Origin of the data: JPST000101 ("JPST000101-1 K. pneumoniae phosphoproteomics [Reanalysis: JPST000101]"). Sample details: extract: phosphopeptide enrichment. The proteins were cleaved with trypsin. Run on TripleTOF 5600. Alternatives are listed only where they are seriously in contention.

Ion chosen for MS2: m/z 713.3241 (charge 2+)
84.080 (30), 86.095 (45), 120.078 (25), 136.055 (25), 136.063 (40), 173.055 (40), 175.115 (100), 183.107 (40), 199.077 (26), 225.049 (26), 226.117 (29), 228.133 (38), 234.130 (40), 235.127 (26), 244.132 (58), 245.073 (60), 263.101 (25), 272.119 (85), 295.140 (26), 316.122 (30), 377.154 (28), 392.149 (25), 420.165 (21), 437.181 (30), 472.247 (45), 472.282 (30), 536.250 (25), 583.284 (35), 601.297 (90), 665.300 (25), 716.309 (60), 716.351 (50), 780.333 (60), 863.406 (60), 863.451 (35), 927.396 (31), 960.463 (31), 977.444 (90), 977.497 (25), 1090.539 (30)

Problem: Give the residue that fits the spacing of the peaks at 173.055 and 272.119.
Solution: That is a gap of 99.064, so it matches valine (V) (residue mass 99.068).

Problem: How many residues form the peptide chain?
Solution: It contains 12 residues.

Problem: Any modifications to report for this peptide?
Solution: Yes; oxidation on M10.

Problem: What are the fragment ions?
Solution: y3 437.181; y4 536.250; y5 665.300; y6 780.333; y7 927.396; b2 173.055; b3 272.119; y5-CH4SO 601.297; a3 244.132; imm(L/I) 86.095; imm(F) 120.078

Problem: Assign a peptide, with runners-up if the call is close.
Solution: GDVLNFDEVM[Oxidation]DR, secure, 99%

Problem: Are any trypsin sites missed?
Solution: The peptide contains none.